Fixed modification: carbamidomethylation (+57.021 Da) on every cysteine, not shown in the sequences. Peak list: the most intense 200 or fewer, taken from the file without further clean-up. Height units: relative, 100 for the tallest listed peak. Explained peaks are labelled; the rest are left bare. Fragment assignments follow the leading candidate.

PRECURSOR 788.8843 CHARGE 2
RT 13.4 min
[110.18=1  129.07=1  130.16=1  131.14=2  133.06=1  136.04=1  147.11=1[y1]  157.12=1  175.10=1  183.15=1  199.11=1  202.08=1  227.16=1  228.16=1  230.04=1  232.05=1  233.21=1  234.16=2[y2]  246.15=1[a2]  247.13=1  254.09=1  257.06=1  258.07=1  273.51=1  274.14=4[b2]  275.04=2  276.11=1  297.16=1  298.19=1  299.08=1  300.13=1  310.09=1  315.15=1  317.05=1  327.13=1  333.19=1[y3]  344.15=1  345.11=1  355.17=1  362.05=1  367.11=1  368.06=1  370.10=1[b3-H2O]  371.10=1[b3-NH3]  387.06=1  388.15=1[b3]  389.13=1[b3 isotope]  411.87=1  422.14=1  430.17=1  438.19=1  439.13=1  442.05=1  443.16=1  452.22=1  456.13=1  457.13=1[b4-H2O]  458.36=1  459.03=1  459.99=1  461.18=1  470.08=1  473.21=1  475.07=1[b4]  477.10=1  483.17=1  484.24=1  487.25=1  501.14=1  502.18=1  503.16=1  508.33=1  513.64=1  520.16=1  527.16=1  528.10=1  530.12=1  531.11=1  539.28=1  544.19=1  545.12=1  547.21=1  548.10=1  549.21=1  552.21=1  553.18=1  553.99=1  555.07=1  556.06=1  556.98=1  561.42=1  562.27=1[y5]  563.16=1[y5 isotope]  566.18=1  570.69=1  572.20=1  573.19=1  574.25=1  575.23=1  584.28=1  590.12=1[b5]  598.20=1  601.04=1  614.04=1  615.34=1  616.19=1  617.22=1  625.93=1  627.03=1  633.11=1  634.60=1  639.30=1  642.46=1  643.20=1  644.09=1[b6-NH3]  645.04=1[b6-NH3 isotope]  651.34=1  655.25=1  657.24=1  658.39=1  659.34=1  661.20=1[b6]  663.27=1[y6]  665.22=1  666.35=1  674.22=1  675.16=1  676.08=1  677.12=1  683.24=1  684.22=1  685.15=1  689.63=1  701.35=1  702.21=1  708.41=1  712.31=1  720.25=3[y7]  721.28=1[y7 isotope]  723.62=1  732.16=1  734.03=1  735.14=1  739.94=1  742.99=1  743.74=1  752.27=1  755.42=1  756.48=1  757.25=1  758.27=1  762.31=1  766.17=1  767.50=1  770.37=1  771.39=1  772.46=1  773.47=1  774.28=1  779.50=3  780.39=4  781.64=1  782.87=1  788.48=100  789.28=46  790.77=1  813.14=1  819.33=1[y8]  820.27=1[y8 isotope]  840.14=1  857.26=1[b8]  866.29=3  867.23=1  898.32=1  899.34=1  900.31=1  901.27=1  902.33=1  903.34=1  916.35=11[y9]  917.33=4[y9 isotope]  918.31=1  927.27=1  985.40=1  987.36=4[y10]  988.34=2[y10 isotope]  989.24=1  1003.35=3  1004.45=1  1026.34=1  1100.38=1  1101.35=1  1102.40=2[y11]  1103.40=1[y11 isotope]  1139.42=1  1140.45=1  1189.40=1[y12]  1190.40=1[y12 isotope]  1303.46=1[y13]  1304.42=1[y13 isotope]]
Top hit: LCNSDAPVGTTQVSK
Est. probability: 99%
Formula: C64H109N19O25S
Calculated monoisotopic mass: 1575.7563 Da
Precursor mass error: -1.4 ppm
Matched intensity: 17%
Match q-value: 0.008
Species: Drosophila melanogaster
Precursor neutral mass: 1575.754 Da

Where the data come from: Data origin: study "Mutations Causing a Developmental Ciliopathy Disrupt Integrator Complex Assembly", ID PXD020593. Species listed for the study: Drosophila melanogaster and Homo sapiens. Conditions of this sample: strain: S2. Proteins were subjected to digestion with trypsin. Run on Orbitrap Fusion. Fragment tolerance: 0.5 m/z.